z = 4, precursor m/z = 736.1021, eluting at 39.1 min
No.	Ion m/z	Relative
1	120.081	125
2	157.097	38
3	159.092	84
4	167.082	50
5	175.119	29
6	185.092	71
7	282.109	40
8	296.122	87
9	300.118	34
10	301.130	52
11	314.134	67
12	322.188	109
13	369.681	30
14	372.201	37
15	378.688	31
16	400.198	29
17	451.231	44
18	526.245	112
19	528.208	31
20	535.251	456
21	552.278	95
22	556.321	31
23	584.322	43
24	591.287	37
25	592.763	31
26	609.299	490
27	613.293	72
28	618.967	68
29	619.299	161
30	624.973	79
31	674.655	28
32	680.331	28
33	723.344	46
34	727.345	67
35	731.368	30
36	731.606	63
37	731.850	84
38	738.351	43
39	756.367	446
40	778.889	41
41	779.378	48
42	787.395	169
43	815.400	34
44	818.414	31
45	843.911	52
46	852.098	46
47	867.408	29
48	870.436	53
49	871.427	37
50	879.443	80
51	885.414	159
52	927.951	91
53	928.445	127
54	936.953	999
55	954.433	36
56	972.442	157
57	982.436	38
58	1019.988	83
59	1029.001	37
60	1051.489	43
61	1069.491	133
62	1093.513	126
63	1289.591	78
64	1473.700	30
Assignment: WGGVALPREHIEGGGGPSDPSEFGTEFR, 99%
PTMs: none
Molecular formula: C130H189N37O42
Calculated mass: 2940.3791 Da
Precursor mass error: +0.1 ppm
Backbone bonds with an ion: 14 of 27
Precursor neutral mass: 2940.379 Da
Residues the ladder does not order: W1-G3, A5-L6, P7-G16, P17-S18
Labelled peaks: 936.95: b19²⁺, 609.30: y5, 535.25: y9²⁺, 756.37: y6, 787.40: b16²⁺, 885.41: y7, 972.44: y8, 1069.49: y9, 928.45: b19-NH3²⁺, 1093.51: b22²⁺, 120.08: imm F, 526.25: y9-H2O²⁺, 322.19: y2, 552.28: y4, 927.95: b19-H2O²⁺, 296.12: internal PSE-H2O, 159.09: imm W, 731.85: precursor-NH3⁴⁺, 1019.99: b21-H2O²⁺, 879.44: b18²⁺, 624.97: b19³⁺, 185.09: internal PS, 314.13: internal PSE, 731.61: precursor-H2O⁴⁺, 870.44: b18-H2O²⁺, 301.13: b3, 167.08: internal PS-H2O, 451.23: y3, 738.35: y6-H2O, 584.32: b6, 1051.49: y9-H2O, 778.89: b16-NH3²⁺, 282.11: internal PSD-H2O, 157.10: internal GV, 591.29: y5-H2O, 1029.00: b21²⁺, 372.20: a4, 954.43: y8-H2O, 300.12: internal PSD, 592.76: y10²⁺, 378.69: y6²⁺, 556.32: a6, 369.68: y6-H2O²⁺, 867.41: y7-H2O, 400.20: b4, 175.12: y1

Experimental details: Conditions of this sample: run type: standard. Dissociation method: HCD. Origin: chemical peptide synthesis.